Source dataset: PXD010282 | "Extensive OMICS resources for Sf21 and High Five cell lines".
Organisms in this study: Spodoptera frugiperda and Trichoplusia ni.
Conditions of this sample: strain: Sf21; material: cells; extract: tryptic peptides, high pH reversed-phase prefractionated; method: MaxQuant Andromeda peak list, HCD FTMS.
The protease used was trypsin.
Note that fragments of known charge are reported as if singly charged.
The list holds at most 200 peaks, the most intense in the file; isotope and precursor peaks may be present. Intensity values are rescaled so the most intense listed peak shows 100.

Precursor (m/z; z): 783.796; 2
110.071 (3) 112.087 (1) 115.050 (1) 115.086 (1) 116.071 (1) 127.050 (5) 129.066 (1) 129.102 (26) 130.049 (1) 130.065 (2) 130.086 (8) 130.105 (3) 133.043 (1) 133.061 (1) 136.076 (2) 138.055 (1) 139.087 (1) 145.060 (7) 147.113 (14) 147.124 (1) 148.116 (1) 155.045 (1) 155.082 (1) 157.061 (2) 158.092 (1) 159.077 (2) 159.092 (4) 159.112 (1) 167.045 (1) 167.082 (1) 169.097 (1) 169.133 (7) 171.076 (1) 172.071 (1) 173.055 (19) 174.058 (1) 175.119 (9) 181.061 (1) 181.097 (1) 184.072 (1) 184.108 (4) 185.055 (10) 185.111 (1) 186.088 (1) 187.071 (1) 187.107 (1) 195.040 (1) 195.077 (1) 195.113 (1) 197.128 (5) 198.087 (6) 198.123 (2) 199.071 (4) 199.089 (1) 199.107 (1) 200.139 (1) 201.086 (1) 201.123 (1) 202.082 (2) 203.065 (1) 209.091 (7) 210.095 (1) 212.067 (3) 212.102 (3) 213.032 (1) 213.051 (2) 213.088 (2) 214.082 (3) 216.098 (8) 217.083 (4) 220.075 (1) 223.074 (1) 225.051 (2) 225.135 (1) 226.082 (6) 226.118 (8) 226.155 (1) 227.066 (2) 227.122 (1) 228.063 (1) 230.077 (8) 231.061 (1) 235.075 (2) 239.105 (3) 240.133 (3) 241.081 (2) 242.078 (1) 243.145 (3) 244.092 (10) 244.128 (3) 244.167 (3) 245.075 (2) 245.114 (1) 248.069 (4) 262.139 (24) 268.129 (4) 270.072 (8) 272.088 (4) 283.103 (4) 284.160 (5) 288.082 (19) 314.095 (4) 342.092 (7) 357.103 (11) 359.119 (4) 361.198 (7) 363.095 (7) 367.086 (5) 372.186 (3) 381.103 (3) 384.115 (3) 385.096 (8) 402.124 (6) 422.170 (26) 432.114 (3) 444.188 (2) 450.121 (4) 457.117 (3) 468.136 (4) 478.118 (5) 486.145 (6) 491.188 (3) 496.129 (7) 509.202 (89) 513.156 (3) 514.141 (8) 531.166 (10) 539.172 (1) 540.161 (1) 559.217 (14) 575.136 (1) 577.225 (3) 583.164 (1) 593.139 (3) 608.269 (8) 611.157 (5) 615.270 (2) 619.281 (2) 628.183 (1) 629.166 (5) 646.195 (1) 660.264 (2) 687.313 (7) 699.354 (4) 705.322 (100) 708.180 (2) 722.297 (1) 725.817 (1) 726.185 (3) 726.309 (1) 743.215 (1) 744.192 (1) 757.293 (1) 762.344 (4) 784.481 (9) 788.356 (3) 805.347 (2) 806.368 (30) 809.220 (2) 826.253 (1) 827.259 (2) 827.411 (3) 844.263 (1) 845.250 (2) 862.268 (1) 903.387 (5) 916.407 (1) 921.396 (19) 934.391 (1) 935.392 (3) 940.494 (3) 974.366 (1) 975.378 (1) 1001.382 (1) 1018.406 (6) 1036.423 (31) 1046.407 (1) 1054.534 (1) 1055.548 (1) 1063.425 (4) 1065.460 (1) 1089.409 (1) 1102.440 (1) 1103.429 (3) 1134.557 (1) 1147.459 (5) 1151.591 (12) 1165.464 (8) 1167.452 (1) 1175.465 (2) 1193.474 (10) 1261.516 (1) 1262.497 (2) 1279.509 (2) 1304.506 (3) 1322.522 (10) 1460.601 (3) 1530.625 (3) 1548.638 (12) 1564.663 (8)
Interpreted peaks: 129.10 is y1-H2O, 130.09 is y1-NH3, 133.04 is Imm-C(cam), 145.06 is a2, 147.11 is y1, 148.12 is y1 iso1, 155.05 is b2-H2O, 159.11 is int. VS-CO, 169.10 is int. VS-H2O, 169.13 is int. PV-CO, 173.06 is b2, 174.06 is b2 iso1, 181.10 is int. TP-H2O, 187.11 is int. VS, 197.13 is int. PV, 199.07 is int. DT-H2O, 199.11 is int. TP, 202.08 is int. DN-CO, 203.07 is int. DD-CO, 216.10 is int. NE-CO, 217.08 is int. DT, 220.08 is int. SC[+57.0215]-CO, 226.08 is int. NE-H2O, 227.07 is int. ED-H2O, 230.08 is int. DN, 231.06 is int. DD, 244.09 is int. NE, 244.13 is y2-H2O, 245.08 is int. ED, 245.11 is y2-NH3, 248.07 is int. SC[+57.0215], 262.14 is y2, 270.07 is b3-H2O, 284.16 is int. PVS, 288.08 is b3, 359.12 is int. DNE, 363.10 is int. SC[+57.0215]D, 384.12 is b4-H2O, 385.10 is b4-NH3, 402.12 is b4, 422.17 is y3, 444.19 is int. PVSC[+57.0215], 491.19 is y4-H2O, 509.20 is y4, 513.16 is b5-H2O, 514.14 is b5-NH3, 531.17 is b5, 559.22 is int. PVSC[+57.0215]D, 608.27 is y5, 628.18 is b6-H2O, 629.17 is b6-NH3, 646.20 is b6, 687.31 is y6-H2O, 705.32 is y6, 743.22 is b7-H2O, 744.19 is b7-NH3, 788.36 is y7-H2O, 806.37 is y7, 844.26 is b8-H2O, 862.27 is b8, 903.39 is y8-H2O, 921.40 is y8, 1018.41 is y9-H2O, 1036.42 is y9, 1147.46 is y10-H2O, 1165.46 is y10, 1279.51 is y11
Candidates, best first:
1) DGDNEDDTPVSC[+57.0215]DK 99%
Modifications: carbamidomethylation on C12 | Theoretical neutral mass: 1565.5788 Da | Share of listed intensity explained: 63% | Cleavages seen: 12 of 13 | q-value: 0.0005 | Measured neutral mass: 1565.577 Da